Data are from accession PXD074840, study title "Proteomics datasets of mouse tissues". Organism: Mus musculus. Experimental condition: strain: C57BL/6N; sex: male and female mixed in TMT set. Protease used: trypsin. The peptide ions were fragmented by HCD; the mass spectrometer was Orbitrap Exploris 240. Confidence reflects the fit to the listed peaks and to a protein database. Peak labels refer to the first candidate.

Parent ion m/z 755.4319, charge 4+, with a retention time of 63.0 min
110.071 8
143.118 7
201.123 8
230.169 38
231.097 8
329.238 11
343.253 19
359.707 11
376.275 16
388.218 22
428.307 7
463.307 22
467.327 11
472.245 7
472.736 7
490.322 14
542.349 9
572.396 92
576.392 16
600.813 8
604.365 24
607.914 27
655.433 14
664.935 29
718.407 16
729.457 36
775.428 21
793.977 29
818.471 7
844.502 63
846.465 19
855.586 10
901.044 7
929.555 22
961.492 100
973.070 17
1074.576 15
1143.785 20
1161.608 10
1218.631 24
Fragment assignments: y1 +K[+229.1629] (376.275) | y2 +S (463.307) | y3 +L (576.392) | y4++ +K[+229.1629] (467.327) | y6 +PL (1143.785) | y6++ (572.396) | y7++ +A (607.914) | y8++ +N (664.935) | y9++ +E (729.457) | y10++ +E (793.977) | y11++ +T (844.502) | y12++ +I (901.044) | y13++ +G (929.555) | y14++ +S (973.070) | b1 +[+229.1629]-I (343.253) | b2 +F (490.322) | b3 +N (604.365) | b4 +N (718.407) | b5 +G (775.428) | b6 +A (846.465) | b7 +D (961.492) | b8 +L (1074.576) | b9 +S (1161.608) | b10 +G (1218.631) | a6 (818.471) | internal LS (201.123) | internal TE (231.097) | cleaved tag (230.169)
Match: [+229.1629]-IFNNGADLSGITEENAPLK[+229.1629]LSK[+229.1629]
Assignment confidence: secure
Chemical formula: C126[13C]12H227N30[15N]3O41 | Theoretical neutral mass: 3017.7006 Da | Mass error: -0.7 ppm | Intensity explained: 86% | Cleavages seen: 20 of 21 | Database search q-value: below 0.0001 | Observed mass: 3017.698 Da | Residues the ladder does not order: P17-L18